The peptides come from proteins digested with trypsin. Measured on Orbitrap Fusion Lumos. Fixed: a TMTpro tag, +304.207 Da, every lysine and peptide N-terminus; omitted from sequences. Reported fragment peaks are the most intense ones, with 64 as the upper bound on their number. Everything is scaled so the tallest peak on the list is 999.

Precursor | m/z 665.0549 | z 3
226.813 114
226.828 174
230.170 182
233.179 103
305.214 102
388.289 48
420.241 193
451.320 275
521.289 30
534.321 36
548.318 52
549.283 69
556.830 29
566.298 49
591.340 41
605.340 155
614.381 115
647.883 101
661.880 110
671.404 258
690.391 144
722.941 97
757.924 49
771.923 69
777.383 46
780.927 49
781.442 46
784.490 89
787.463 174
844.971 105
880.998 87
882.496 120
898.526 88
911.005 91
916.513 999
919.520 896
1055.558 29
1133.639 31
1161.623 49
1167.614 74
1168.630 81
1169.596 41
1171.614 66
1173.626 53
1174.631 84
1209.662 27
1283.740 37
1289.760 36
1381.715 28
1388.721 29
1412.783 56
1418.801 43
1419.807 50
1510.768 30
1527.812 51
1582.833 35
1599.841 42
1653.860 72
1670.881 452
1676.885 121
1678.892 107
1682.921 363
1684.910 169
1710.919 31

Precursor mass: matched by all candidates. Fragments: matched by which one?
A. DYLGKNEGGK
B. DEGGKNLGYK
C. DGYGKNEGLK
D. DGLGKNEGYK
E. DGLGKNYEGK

The answer is B. The counts of b and y ions that match are 4 for A, 15 for B, 4 for C, 8 for D and 4 for E.

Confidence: near certain, 99%
Peaks accounted for:
- 451.320: y1
- 614.381: y2
- 671.404: y3
- 784.490: y4
- 898.526: y5
- 722.941: y8++
- 787.463: y9++
- 420.241: b1
- 549.283: b2
- 548.318: b5++
- 1209.662: b6
- 605.340: b6++
- 661.880: b7++
- 690.391: b8++
- 771.923: b9++
- 521.289: a2
- 305.214: whole tag